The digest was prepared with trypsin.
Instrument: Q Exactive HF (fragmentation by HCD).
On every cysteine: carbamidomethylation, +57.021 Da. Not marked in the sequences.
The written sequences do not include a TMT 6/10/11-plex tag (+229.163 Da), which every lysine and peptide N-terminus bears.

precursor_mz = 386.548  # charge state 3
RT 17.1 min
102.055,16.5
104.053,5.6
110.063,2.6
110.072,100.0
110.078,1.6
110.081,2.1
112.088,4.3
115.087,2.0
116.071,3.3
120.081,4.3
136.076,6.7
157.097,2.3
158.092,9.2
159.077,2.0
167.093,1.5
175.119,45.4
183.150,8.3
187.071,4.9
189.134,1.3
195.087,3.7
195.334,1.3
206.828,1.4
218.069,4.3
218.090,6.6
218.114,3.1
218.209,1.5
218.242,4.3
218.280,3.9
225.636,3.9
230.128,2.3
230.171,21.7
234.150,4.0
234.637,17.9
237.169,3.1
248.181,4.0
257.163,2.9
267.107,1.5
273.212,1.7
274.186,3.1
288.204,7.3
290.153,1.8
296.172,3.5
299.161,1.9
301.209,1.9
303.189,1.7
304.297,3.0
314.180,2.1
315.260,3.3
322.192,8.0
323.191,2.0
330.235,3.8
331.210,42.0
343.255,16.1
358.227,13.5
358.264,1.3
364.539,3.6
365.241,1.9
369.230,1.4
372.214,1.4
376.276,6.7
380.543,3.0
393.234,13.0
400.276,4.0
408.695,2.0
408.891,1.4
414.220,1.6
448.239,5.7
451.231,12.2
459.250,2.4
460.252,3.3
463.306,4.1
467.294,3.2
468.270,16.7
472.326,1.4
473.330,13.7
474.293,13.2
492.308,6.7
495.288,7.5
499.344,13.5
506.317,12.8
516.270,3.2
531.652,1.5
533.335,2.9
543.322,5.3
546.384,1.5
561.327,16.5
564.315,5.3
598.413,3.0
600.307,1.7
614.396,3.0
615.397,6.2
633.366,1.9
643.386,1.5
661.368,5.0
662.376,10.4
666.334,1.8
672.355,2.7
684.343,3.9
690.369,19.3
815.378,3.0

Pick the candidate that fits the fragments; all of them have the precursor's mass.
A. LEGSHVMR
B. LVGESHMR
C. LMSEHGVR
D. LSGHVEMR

C
Matched b and y ions by option: 3 for A, 4 for B, 13 for C and 3 for D.

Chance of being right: 0.99
Fragment assignments:
| m/z | ion |
|---|---|
| 102.055 | Imm-E |
| 104.053 | Imm-M |
| 110.072 | Imm-H |
| 112.088 | Imm-R-17 |
| 157.097 | internal GV |
| 158.092 | y1-17 |
| 167.093 | internal HG-28 |
| 175.119 | y1 |
| 195.087 | internal HG |
| 230.171 | intact tag |
| 234.637 | y4^2 |
| 257.163 | y2-17 |
| 267.107 | internal EH |
| 274.186 | y2 |
| 290.153 | y5-18^2 |
| 299.161 | y5^2 |
| 314.180 | y3-17 |
| 315.260 | a1 |
| 331.210 | y3 |
| 343.255 | b1 |
| 380.543 | prec-18^3 |
| 414.220 | b5^2 |
| 468.270 | y4 |
| 474.293 | b2 |
| 533.335 | a3 |
| 543.322 | b3-18 |
| 561.327 | b3 |
| 662.376 | a4 |
| 666.334 | y6-18 |
| 672.355 | b4-18 |
| 684.343 | y6 |
| 690.369 | b4 |
| 815.378 | y7 |